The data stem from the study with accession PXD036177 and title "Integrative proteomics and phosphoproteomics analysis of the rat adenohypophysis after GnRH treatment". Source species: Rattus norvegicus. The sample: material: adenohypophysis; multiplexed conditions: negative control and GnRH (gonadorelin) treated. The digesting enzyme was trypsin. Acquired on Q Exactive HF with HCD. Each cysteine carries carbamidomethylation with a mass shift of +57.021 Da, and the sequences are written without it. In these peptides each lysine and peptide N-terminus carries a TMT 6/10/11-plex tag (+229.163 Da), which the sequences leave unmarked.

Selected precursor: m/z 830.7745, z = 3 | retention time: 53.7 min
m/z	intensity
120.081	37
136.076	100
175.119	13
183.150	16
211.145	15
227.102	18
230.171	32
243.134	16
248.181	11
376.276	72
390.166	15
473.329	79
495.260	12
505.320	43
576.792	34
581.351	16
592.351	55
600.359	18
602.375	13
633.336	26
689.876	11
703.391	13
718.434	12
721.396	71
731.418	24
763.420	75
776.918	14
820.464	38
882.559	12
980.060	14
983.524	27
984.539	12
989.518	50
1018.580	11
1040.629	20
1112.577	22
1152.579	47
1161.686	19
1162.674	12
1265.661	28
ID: EQIYPEYLIEYVESEK [0.99]
PTMs: only the fixed ones; Chemical formula: C110[13C]8H178N20[15N]2O36; Explained intensity: 63%; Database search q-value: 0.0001; Species: Rattus norvegicus
Peak annotations: 136.076 -> imm(Y), 227.102 -> int PE, 230.171 -> cleaved tag, 243.134 -> int IE, 376.276 -> y1, 390.166 -> int YPE, 505.320 -> y2, 592.351 -> y3, 600.359 -> b3, 703.391 -> y4-H2O, 721.396 -> y4, 763.420 -> b4, 820.464 -> y5, 983.524 -> y6, 989.518 -> b6, 1112.577 -> y7, 1152.579 -> b7, 1265.661 -> b8